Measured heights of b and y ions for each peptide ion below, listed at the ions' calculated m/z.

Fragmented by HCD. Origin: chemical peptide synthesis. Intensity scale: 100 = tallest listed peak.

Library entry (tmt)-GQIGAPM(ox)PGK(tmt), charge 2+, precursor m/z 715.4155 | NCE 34
1015.581 = 3.0 "y8"
902.497 = 10.0 "y7"
900.481 = 9.0 "b7"
845.475 = 3.0 "y6"
774.438 = 32.0 "y5"
753.446 = 5.0 "b6"
677.385 = 2.0 "y4"
656.393 = 100.0 "b5"
585.356 = 36.0 "b4"
530.350 = 81.0 "y3"
528.334 = 62.0 "b3"
508.294 = 1.0 "y8^2+"
433.297 = 4.0 "y2"
415.250 = 55.0 "b2"
387.723 = 4.0 "y5^2+"
376.276 = 17.0 "y1"
287.192 = 14.0 "b1"

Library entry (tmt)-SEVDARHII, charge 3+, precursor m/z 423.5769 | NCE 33
887.478 = 8.0 "b6"
731.377 = 4.0 "b5"
724.410 = 11.0 "y6"
660.340 = 67.0 "b4"
609.383 = 7.0 "y5"
569.314 = 16.0 "b8^2+"
545.313 = 7.0 "b3"
538.346 = 2.0 "y4"
512.772 = 94.0 "b7^2+"
446.245 = 41.0 "b2"
444.243 = 100.0 "b6^2+"
382.245 = 1.0 "y3"
317.202 = 7.0 "b1"
305.195 = 30.0 "y5^2+"
245.186 = 9.0 "y2"
132.102 = 16.0 "y1"

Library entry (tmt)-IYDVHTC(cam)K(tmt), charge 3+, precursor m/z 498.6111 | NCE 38
857.472 = 1.0 "b5"
774.413 = 4.0 "y4"
720.413 = 26.0 "b4"
637.354 = 48.0 "y3"
621.345 = 100.0 "b3"
559.779 = 5.0 "b7^2+"
536.306 = 31.0 "y2"
506.318 = 8.0 "b2"
479.763 = 2.0 "b6^2+"
437.244 = 5.0 "y5^2+"
429.240 = 5.0 "b5^2+"
387.710 = 13.0 "y4^2+"
376.276 = 22.0 "y1"
343.254 = 13.0 "b1"
268.657 = 2.0 "y2^2+"

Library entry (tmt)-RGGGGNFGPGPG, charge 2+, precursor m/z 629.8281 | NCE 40
1086.564 = 11.0 "b10"
1029.543 = 3.0 "b9"
932.490 = 40.0 "b8"
875.469 = 11.0 "b7"
728.400 = 20.0 "b6"
614.357 = 4.0 "b5"
592.312 = 1.0 "b11^2+"
557.336 = 1.0 "b4"
543.786 = 21.0 "b10^2+"
531.256 = 1.0 "y6"
515.275 = 14.0 "b9^2+"
466.749 = 65.0 "b8^2+"
438.238 = 13.0 "b7^2+"
386.271 = 7.0 "b1"
384.188 = 9.0 "y5"
364.704 = 13.0 "b6^2+"
327.166 = 30.0 "y4"
230.114 = 32.0 "y3"
173.092 = 100.0 "y2"

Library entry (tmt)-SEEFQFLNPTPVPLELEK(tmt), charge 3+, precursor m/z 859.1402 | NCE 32
1422.710 = 5.0 "b10"
1351.803 = 12.0 "y10"
1254.751 = 5.0 "y9"
1224.610 = 37.0 "b8"
1153.703 = 61.0 "y8"
1110.567 = 35.0 "b7"
1056.650 = 6.0 "y7"
997.483 = 50.0 "b6"
957.582 = 100.0 "y6"
860.529 = 7.0 "y5"
850.414 = 79.0 "b5"
747.445 = 26.0 "y4"
733.427 = 3.0 "y11^2+"
722.356 = 19.0 "b4"
676.405 = 7.0 "y10^2+"
627.879 = 2.0 "y9^2+"
618.402 = 26.0 "y3"
577.355 = 9.0 "y8^2+"
575.287 = 24.0 "b3"
528.829 = 2.0 "y7^2+"
505.318 = 22.0 "y2"
479.295 = 67.0 "y6^2+"
446.245 = 3.0 "b2"
376.276 = 21.0 "y1"

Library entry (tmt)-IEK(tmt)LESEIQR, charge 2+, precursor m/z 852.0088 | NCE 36
1528.899 = 58.0 "b9"
1400.840 = 38.0 "b8"
1360.763 = 42.0 "y9"
1287.756 = 53.0 "b7"
1231.721 = 16.0 "y8"
1071.681 = 58.0 "b5"
874.463 = 16.0 "y7"
829.555 = 40.0 "b3"
764.953 = 71.0 "b9^2+"
761.379 = 16.0 "y6"
700.924 = 68.0 "b8^2+"
680.885 = 12.0 "y9^2+"
644.382 = 95.0 "b7^2+"
632.336 = 98.0 "y5"
616.364 = 61.0 "y8^2+"
545.304 = 16.0 "y4"
472.297 = 42.0 "b2"
416.262 = 85.0 "y3"
343.254 = 21.0 "b1"
175.119 = 100.0 "y1"

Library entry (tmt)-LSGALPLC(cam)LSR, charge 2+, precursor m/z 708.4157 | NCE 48
1073.577 = 5.0 "y10"
986.545 = 3.0 "y9"
881.566 = 3.0 "b7"
858.487 = 3.0 "y7"
768.482 = 3.0 "b6"
745.403 = 11.0 "y6"
671.429 = 58.0 "b5"
648.350 = 2.0 "y5"
558.345 = 100.0 "b4"
535.266 = 6.0 "y4"
487.308 = 42.0 "b3"
430.286 = 16.0 "b2"
375.235 = 13.0 "y3"
343.254 = 38.0 "b1"
262.151 = 13.0 "y2"
175.119 = 60.0 "y1"

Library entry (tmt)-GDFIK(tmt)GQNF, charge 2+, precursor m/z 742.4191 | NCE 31
1204.709 = 3.0 "b7"
1197.646 = 8.0 "y8"
1082.620 = 49.0 "y7"
1076.651 = 5.0 "b6"
1019.629 = 6.0 "b5"
935.551 = 17.0 "y6"
822.467 = 46.0 "y5"
662.371 = 41.0 "b4"
659.880 = 100.0 "b8^2+"
602.858 = 72.0 "b7^2+"
549.287 = 36.0 "b3"
538.829 = 19.0 "b6^2+"
510.318 = 58.0 "b5^2+"
402.219 = 84.0 "b2"
287.192 = 9.0 "b1"
280.129 = 4.0 "y2"
166.086 = 1.0 "y1"

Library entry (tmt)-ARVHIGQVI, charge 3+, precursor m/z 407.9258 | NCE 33
991.600 = 1.0 "b7"
863.541 = 2.0 "b6"
693.436 = 1.0 "b4"
545.838 = 8.0 "b8^2+"
496.304 = 100.0 "b7^2+"
432.274 = 29.0 "b6^2+"
403.764 = 5.0 "b5^2+"
347.222 = 13.0 "b4^2+"
231.170 = 2.0 "y2"
132.102 = 13.0 "y1"